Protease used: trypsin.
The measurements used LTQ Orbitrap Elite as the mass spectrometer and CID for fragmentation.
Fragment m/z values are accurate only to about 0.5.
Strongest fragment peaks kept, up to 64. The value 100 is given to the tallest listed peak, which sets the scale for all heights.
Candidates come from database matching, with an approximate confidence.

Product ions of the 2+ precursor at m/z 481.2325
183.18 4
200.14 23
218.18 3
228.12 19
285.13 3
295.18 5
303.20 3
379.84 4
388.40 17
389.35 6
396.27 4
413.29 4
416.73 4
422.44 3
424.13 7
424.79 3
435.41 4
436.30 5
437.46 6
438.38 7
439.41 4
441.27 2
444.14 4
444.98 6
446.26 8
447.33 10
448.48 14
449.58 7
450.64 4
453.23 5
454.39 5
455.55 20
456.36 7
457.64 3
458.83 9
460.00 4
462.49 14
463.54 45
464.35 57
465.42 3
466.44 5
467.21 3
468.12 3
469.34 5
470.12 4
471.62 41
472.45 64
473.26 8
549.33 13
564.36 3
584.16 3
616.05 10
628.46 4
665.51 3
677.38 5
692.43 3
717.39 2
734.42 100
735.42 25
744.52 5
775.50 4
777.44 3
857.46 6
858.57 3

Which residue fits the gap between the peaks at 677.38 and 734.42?
Between the peaks lies a gap of 57.04, matching glycine (G), for which the residue mass is 57.02.

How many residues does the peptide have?
Peptide length = 9 residues.

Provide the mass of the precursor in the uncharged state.
960.450 Da [(m/z − 1.00728) × 2].

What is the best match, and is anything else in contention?
NLGQSEDAK (high)

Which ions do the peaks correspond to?
200.14 a2 or y2-H2O; 218.18 y2; 228.12 b2; 285.13 b3; 396.27 b4-NH3; 413.29 b4; 462.49 y4; 472.45 precursor-H2O²⁺; 549.33 y5; 677.38 y6; 717.39 y7-NH3; 734.42 y7; 735.42 y7 M+1; 744.52 b7

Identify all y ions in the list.
y2, y4, y5, y6 and y7.